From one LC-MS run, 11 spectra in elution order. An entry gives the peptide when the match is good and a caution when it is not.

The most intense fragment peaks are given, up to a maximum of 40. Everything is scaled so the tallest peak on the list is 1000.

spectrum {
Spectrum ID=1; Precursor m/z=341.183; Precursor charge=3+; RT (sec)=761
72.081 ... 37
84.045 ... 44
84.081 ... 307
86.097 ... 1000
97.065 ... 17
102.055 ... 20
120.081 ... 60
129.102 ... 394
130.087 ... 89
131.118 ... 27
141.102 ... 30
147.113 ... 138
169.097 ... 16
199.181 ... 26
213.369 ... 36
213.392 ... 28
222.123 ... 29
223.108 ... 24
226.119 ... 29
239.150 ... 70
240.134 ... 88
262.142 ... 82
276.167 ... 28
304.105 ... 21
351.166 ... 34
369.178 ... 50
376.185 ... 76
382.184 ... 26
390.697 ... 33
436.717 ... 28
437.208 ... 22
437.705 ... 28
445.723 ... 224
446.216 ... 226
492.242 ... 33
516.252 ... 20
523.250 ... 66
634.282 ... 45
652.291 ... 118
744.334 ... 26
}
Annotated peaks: L/I immonium 86.097; y1-H2O 129.102; K-NH3 immonium 84.081; y7-NH3++ 446.216; y7-H2O++ 445.723; y1 147.113; y5 652.291; y1-NH3 130.087; y2 262.142; y3 376.185; y4 523.250; F immonium 120.081; y5-H2O 634.282; E-H2O immonium 84.045; y6++ 390.697; y6-NH3++ 382.184; E immonium 102.055
Putative peptide: IQKEFNDK 0.98
PTMs: none
Share of listed intensity explained: 80%
Neutral mass: 1020.527 Da

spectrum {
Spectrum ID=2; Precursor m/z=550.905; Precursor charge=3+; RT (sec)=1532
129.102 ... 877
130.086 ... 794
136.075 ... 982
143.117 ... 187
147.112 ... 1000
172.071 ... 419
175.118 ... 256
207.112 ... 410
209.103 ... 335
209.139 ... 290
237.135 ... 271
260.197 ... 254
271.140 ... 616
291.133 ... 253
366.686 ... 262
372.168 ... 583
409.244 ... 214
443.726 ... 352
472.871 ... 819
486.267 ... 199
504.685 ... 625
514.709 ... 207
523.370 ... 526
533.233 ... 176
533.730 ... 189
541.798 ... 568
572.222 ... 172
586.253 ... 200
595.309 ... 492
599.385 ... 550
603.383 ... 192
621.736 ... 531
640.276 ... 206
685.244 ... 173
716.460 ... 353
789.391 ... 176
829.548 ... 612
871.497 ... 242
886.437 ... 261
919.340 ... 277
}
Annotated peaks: -
Putative peptide: no confident match
Neutral mass: 1649.693 Da

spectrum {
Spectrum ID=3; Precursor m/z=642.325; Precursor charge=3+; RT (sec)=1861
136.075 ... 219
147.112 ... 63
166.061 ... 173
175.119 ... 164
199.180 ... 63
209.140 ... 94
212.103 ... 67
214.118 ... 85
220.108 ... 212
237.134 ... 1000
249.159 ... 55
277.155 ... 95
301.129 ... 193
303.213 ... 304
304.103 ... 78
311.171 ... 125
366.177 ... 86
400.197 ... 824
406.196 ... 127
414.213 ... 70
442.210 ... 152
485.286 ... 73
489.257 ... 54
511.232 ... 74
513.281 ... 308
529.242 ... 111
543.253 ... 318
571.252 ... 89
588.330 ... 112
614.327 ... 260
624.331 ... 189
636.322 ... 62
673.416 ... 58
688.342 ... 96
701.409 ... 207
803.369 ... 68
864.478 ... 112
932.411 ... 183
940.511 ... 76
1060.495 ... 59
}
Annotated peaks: Y immonium 136.075; b6 701.409; y8 932.411; y1 175.119; b5 588.330; b7 864.478; y6 688.342; y7 803.369; p-NH3+++ 636.322; y9 1060.495; a6 673.416; b4 489.257
Putative peptide: RFNAVIYKEDNVQGDR isolated at M+1 0.90
PTMs: none
Share of listed intensity explained: 21%
Neutral mass: 1923.953 Da (M+1 peak)

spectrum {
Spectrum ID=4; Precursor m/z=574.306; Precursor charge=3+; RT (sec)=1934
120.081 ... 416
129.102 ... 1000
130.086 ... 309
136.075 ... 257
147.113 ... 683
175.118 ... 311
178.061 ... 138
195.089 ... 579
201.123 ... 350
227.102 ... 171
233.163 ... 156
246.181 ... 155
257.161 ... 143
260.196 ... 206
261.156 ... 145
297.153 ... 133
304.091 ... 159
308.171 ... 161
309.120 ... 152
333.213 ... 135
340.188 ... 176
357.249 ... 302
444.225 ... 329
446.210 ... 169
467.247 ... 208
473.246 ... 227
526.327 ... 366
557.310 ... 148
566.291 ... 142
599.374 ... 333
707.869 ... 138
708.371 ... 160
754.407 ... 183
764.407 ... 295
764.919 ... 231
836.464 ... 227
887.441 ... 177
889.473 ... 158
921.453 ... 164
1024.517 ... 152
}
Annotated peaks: y1-H2O 129.102; y1 147.113; y1-NH3 130.086; y3 357.249; y8 836.464; y2 260.196; b8 754.407; b7-H2O++ 340.188; internal AVH 308.171; y10 1024.517; b6-H2O 566.291
Putative peptide: ATGKPEIGMDGAVHPLK 0.90
PTMs: none
Share of listed intensity explained: 35%
Neutral mass: 1719.896 Da

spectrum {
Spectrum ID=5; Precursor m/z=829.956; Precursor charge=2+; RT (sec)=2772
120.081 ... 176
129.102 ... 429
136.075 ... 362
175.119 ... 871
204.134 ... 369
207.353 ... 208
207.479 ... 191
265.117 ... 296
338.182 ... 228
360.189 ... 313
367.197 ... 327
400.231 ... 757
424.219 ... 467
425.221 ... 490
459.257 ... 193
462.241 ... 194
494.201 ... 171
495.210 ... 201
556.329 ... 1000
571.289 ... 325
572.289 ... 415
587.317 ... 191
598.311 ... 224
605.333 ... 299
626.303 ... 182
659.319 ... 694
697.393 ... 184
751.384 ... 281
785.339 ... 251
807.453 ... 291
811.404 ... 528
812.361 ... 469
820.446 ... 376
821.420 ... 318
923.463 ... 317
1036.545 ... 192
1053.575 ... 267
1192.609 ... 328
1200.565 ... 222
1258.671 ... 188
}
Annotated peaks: -
Putative peptide: unassigned
Neutral mass: 1657.897 Da

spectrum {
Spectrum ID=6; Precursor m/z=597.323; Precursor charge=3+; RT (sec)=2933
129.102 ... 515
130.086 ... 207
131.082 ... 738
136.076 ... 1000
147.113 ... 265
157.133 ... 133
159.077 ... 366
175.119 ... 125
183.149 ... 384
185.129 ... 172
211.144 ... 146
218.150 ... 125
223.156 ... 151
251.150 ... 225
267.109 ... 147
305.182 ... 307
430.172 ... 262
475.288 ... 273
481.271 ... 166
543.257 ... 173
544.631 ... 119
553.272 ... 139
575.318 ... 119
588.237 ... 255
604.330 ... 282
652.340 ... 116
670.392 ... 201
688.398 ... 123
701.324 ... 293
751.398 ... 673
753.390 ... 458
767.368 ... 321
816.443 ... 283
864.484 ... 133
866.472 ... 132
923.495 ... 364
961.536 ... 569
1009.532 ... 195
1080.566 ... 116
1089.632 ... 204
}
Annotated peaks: Y immonium 136.076; a2 131.082; y7 751.398; y9 961.536; y1-H2O 129.102; internal PI-CO 183.149; b2 159.077; y3 305.182; b6 701.324; y14++ 816.443; y6 604.330; y5 475.288; y1 147.113; internal YEH 430.172; b5 588.237; internal HI 251.150; y1-NH3 130.086; y10 1089.632; y12++ 670.392; internal YEHI 543.257; y9++ 481.271; internal HI-CO 223.156; internal EH 267.109; internal PI 211.144; y8 864.484; y2 218.150; y14+++ 544.631
Putative peptide: SAYEHIKPIFEAVSAK 0.99
PTMs: none
Share of listed intensity explained: 77%
Neutral mass: 1788.947 Da
Likely also present: TGLGLSLYSQR, 2+, precursor 597.83. Ions: y1 175.119; y4 553.272; y6 753.390; y7 866.472; y8 923.495

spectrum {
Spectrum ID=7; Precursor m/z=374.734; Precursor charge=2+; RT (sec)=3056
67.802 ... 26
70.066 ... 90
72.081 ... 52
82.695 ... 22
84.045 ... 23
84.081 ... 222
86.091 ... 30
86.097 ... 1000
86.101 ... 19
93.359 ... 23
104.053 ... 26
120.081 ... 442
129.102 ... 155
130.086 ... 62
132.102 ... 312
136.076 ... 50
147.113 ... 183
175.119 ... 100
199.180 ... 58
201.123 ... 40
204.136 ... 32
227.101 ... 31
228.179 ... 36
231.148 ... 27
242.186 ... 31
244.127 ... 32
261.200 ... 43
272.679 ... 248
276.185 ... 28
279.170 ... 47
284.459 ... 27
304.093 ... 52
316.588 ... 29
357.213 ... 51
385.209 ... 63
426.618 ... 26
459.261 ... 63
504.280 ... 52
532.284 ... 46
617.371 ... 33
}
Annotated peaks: -
Putative peptide: unidentified
Neutral mass: 747.453 Da

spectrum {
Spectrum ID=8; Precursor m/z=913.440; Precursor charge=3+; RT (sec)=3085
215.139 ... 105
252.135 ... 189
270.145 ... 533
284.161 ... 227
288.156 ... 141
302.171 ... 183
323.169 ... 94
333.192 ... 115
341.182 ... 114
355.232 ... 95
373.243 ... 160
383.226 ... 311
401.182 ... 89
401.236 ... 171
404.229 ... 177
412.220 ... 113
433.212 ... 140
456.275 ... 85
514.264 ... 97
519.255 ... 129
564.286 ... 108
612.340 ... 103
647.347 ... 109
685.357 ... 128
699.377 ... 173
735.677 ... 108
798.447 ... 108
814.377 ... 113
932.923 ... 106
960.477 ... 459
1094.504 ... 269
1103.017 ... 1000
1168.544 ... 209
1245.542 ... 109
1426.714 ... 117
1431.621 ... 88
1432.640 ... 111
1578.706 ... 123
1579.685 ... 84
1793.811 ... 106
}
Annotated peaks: b3-H2O 270.145; b4-H2O 383.226; internal STI-H2O 284.161; internal STI 302.171; y3 404.229; b4 401.236; a4 373.243; b3 288.156; internal STIM 433.212; y4 519.255; y2 333.192; internal PGSV 341.182; internal PGSVA 412.220; y5 647.347; b5-H2O 514.264
Putative peptide: VSTIMPGSVATHFNHNEPGDKDAWK 0.90
PTMs: none
Share of listed intensity explained: 39%
Neutral mass: 2737.298 Da

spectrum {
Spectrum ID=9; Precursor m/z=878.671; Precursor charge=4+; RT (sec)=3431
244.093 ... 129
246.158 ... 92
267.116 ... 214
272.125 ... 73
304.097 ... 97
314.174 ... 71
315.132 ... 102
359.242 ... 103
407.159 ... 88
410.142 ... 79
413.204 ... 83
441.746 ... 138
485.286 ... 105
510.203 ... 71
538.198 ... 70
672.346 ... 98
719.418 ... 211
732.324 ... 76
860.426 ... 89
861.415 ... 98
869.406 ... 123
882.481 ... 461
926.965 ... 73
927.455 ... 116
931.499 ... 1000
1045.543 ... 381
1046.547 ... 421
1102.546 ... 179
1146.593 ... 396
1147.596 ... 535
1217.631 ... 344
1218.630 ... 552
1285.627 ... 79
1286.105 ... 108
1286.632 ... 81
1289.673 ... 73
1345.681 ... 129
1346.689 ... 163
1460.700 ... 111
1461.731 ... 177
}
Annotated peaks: y8 882.481; y8++ 441.746; y27+++ 927.455; y6 672.346; y17-H2O++ 861.415; y12 1286.632; y25++ 1285.627; b7 732.324; y18++ 926.965; b3 314.174
Putative peptide: LAEAM(ox)EAPISDIDGMVIGGHSDTGM(ox)VPLTSHATR 0.45 or LAEAM(ox)EAPISDIDGM(ox)VIGGHSDTGMVPLTSHATR 0.05
Neutral mass: 3510.655 Da

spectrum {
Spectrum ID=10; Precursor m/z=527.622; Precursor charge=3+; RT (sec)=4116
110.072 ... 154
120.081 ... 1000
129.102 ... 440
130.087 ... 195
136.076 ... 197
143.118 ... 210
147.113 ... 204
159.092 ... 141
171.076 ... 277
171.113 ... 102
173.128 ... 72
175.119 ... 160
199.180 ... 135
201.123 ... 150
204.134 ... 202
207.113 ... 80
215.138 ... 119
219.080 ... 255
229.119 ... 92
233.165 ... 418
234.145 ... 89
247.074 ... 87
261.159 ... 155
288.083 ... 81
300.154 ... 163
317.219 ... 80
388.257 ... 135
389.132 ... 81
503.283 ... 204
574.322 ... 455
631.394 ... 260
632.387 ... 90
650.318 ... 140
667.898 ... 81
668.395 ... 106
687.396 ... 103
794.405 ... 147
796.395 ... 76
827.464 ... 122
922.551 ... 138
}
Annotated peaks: -
Putative peptide: not identified
Neutral mass: 1579.844 Da

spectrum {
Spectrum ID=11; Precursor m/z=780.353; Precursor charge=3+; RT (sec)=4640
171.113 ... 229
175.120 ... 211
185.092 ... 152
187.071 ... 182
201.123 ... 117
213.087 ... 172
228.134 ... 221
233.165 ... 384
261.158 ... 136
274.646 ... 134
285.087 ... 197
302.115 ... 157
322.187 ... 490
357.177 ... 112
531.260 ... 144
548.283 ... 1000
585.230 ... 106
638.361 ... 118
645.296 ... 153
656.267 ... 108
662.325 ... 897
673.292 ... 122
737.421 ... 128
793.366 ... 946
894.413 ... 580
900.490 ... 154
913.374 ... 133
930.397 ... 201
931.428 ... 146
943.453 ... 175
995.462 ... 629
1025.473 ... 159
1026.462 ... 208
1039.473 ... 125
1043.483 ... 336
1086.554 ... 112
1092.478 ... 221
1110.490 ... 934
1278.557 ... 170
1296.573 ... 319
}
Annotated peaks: y4 548.283; y6 793.366; y9 1110.490; y5 662.325; y8 995.462; y7 894.413; y2 322.187; b10 1043.483; y10 1296.573; b2 171.113; b3 228.134; y9-H2O 1092.478; y1 175.120; b10-NH3 1026.462; b9 930.397; internal GE 187.071; y10-H2O 1278.557; b10-H2O 1025.473; internal WD 302.115; y5-NH3 645.296; y4-NH3 531.260; y4++ 274.646; b9-NH3 913.374; b7 673.292; b4 357.177; b7-NH3 656.267; b6-NH3 585.230
Putative peptide: GLGEMNAEQLWDTTMNPEFR 0.99
PTMs: none
Share of listed intensity explained: 81%
Neutral mass: 2338.037 Da

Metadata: Origin (species): Maribacter sp. MAR_2009_72. Protein digestion was performed with trypsin. Fragmentation by HCD; spectra measured on Q Exactive HF.